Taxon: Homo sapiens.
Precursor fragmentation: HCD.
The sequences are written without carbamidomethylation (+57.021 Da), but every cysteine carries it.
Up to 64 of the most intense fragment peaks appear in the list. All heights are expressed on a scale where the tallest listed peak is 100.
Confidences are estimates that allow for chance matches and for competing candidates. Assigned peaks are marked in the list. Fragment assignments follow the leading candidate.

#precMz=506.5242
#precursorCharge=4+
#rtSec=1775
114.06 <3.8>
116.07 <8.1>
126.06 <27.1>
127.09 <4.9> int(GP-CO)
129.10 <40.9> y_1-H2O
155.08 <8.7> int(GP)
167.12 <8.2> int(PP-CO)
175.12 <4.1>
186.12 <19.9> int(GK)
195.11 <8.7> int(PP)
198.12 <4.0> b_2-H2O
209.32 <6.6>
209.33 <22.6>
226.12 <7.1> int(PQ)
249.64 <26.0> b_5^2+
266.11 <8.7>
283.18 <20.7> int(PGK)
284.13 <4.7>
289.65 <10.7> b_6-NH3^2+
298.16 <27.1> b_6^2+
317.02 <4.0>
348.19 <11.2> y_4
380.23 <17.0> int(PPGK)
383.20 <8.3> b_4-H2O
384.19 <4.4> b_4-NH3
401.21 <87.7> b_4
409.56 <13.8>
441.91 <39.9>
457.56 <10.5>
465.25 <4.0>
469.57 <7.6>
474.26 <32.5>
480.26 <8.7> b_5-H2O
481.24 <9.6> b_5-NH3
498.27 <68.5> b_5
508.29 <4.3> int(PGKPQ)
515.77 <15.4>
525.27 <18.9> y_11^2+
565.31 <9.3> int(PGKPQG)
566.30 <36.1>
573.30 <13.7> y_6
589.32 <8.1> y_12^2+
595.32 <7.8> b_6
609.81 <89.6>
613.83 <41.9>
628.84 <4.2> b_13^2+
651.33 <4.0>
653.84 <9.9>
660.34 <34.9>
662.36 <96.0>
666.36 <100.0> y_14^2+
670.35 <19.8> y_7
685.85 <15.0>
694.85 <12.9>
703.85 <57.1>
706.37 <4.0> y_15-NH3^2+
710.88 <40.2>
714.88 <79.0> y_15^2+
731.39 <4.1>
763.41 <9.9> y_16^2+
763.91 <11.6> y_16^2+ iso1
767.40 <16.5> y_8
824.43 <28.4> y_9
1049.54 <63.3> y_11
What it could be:
1. KSQGPPPPGKPQGPPPQGGSK (prob. 99%)
Chemical formula: C89H143N27O27
Mass error: +1.5 ppm
Residues whose order the peaks leave open: K1-G4, P8-G9, P11-Q12, P16-Q17, G18-K21